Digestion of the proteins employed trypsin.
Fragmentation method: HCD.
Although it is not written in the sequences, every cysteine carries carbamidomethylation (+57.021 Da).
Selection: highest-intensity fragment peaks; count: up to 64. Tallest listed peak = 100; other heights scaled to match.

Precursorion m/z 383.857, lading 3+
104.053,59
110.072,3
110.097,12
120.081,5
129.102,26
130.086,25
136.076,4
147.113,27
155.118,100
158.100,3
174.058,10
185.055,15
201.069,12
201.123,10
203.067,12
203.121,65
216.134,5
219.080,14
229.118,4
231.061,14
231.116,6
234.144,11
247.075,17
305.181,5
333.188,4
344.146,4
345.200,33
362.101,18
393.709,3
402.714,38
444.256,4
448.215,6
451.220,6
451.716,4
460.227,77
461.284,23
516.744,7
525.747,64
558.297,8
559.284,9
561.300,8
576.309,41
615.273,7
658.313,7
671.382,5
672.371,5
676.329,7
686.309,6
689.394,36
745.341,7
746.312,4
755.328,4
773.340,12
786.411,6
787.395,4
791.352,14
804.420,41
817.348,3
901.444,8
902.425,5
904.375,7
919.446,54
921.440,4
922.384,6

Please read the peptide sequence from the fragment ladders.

The precursor at m/z 383.857, charge 3+, has a neutral mass of 1148.549 Da.

The y series goes from the C-terminus, and its starting value is water plus a proton (19.018):
y1 147.113: +128.095 = K
y2 234.144: +87.031 = S
y3 305.181: +71.037 = A
y4 461.284: +156.103 = R
y5 576.309: +115.025 = D
y6 689.394: +113.085 = L/I
y7 804.420: +115.026 = D
y8 919.446: +115.026 = D
Intact peptide (MH+) less the final y ion: 230.11 = a gap consistent with M + V

Together the steps give (230.11 Da)DDLDRASK, with each open stretch written as its mass. Each L may be isoleucine.

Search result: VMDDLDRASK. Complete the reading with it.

- VM: calculated 230.109, observed 230.11
Peptide mass: 1148.550 Da (calculated).

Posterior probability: 99%
Ions assigned:
y_8++	460.227
a_2	203.121
y_9++	525.747
immonium M	104.053
y_8	919.446
y_5	576.309
y_7	804.420
y_7++	402.714
y_6	689.394
y_6++	345.200
y_1	147.113
y_1-H2O	129.102
y_1-NH3	130.086
y_4	461.284
MDD internal	362.101
MD internal	247.075
DD internal	231.061
MD-CO internal	219.080
DD-CO internal	203.067
y_2	234.144
DL-CO internal	201.123
y_5-NH3	559.284
y_8-H2O	901.444
y_5-H2O	558.297
y_9-H2O++	516.744
b_2	231.116
y_8-H2O++	451.220
y_7-H2O	786.411
y_6-H2O	671.382
y_2-H2O	216.134
y_3	305.181
y_6-NH3	672.371
y_8-NH3	902.425
y_8-NH3++	451.716
DDL internal	344.146
DL internal	229.118
y_7-NH3	787.395
y_4-NH3	444.256
y_7-H2O++	393.709